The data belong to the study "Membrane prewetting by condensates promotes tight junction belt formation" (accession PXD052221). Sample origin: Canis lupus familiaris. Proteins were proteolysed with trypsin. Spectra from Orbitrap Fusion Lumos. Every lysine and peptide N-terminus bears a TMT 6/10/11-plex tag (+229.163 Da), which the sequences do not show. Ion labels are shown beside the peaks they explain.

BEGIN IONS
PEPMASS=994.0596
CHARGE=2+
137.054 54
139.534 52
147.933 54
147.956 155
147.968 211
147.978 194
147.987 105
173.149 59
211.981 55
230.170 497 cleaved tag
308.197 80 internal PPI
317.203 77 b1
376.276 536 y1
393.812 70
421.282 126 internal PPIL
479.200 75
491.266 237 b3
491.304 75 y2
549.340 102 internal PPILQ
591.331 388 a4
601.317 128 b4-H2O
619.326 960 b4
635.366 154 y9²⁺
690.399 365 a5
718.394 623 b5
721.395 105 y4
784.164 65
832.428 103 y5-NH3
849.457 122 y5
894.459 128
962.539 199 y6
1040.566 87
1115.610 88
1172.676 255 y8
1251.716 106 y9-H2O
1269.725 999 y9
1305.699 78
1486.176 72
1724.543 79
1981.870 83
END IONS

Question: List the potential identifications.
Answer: SSSQVPPILQETDK, 99%

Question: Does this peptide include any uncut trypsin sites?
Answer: There are none.

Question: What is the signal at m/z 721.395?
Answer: Ion y4 is the peak at m/z 721.395: the last 4 residues (ETDK), charge 1+.